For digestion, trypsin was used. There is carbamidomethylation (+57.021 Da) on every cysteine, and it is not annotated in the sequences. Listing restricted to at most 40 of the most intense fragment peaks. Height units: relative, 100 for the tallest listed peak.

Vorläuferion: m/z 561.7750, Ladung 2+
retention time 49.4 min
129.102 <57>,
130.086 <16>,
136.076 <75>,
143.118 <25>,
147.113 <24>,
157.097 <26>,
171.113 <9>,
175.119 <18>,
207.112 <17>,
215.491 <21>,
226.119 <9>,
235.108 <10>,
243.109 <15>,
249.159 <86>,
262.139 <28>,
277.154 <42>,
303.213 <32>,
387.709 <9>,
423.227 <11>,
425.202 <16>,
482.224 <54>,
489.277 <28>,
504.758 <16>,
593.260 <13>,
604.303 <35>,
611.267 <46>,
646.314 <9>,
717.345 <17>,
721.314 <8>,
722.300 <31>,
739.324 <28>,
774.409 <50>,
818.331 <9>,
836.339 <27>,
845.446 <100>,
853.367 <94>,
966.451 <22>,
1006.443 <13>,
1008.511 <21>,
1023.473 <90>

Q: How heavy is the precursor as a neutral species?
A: By the relation M = (m/z − 1.00728) × 2, M is 1121.535 Da.

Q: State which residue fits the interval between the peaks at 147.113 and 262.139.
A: The peaks are 115.026 apart, matching aspartate (D) with residue mass 115.027.

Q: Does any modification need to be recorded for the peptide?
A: No modification to report.

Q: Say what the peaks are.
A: 147.113 = y1+, 262.139 = y2+, 425.202 = y3+, 482.224 = y4+, 611.267 = y5+, 739.324 = y6+, 853.367 = y7+, 966.451 = y8+, 1023.473 = y9+, 157.097 = b2+, 130.086 = y1-NH3+, 593.260 = y5-H2O+, 721.314 = y6-H2O+, 722.300 = y6-NH3+, 836.339 = y7-NH3+, 1006.443 = y9-NH3+, 129.102 = a2+, 143.118 = int GL-CO, 171.113 = int GL, 243.109 = int NQ, 136.076 = imm Y

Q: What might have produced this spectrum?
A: VGLNQEGYDK (firm)

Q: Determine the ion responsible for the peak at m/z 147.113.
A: The peak at m/z 147.113 is assigned to y1+, which represents the last residue (K), charge 1+.